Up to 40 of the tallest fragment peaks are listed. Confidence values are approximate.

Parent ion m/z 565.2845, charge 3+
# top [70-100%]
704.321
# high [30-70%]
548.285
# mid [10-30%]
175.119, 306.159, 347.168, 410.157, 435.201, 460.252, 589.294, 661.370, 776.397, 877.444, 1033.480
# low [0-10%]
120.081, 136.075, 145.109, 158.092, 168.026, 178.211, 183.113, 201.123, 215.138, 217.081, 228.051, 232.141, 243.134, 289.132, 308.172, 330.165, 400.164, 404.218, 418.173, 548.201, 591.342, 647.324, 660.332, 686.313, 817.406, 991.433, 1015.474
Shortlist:
  (+144.10)-SDLEDITDLIEMR | 99%
PTMs: an iTRAQ 4-plex tag on the N-terminus
Elemental formula: C68[13C]3H120N17[15N]O27S
Calculated monoisotopic mass: 1692.8362 Da
Explained intensity: 81%
Bonds covered: 12 of 12
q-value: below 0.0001
Source protein: Dynein axonemal heavy chain 17 (Dnah17, Q69Z23)
Location: 951-963
Order taken from the database: none
Peak annotations: intact tag = 145.109 | y(1)-NH3 = 158.092 | y(1) = 175.119 | internal IT = 215.138 | internal TD = 217.081 | b(1) = 232.141 | internal LE = 243.134 | y(2)-NH3 = 289.132 | y(2) = 306.159 | internal DIT = 330.165 | b(2) = 347.168 | y(3)-NH3 = 418.173 | y(3) = 435.201 | b(3) = 460.252 | y(4) = 548.285 | b(4) = 589.294 | y(5) = 661.370 | b(5)-H2O = 686.313 | b(5) = 704.321 | y(6) = 776.397 | b(6) = 817.406 | y(7) = 877.444 | b(8)-H2O = 1015.474 | b(8) = 1033.480

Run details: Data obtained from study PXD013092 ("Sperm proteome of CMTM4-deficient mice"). Biological source: Mus musculus. The sample: material: sperm; itraq mix: Cmtm4 knockout and wild type. The proteins were cleaved with trypsin. Measurements were performed with Q Exactive as the instrument.